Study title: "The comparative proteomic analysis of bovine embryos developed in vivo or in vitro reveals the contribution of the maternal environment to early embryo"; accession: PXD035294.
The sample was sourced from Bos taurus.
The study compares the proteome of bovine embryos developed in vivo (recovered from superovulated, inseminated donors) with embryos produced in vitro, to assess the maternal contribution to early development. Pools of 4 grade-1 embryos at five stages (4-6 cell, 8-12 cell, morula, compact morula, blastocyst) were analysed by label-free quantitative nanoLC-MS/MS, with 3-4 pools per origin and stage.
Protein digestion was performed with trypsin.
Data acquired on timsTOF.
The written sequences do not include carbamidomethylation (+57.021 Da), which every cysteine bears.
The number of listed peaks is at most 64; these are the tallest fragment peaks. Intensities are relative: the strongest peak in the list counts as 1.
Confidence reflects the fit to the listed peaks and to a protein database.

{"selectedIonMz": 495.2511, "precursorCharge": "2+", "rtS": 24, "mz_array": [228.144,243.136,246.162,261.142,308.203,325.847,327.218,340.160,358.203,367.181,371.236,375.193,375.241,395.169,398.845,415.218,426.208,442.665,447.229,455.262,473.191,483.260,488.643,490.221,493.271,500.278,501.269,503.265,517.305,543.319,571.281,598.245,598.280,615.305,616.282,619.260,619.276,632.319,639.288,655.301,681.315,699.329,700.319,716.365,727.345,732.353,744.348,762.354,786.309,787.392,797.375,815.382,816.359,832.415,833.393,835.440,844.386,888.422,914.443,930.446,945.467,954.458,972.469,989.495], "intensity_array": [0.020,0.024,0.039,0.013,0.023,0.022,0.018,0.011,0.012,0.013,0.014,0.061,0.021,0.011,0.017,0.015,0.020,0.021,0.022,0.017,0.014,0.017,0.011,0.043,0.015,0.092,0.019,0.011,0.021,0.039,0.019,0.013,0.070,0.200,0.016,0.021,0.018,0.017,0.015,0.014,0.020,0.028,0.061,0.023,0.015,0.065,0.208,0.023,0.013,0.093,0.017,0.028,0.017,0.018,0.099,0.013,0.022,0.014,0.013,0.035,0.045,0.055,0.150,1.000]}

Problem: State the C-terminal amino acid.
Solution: R = arginine.

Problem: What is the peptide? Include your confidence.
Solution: RTLEDEAR [secure, 99%]

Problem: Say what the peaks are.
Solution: y2-H2O 228.14, b3 371.24, y3 375.19, y4-NH3 473.19, y4 490.22, b4 500.28, b5-NH3 598.28, b5 615.31, y5 619.26, y6 732.35, b6 744.35, a7 787.39, b7-H2O 797.38, b7 815.38, y7-NH3 816.36, y7 833.39, p 989.50

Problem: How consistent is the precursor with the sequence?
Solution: Against the calculated m/z of 495.2542, the error is -6.2 ppm.

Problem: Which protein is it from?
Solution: Myosin-9 (MYH9, F1MQ37), residues 1174 to 1181.

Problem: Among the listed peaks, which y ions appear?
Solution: y3, y4, y5, y6 and y7.

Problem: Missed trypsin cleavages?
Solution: Count: 1. Location: after R1.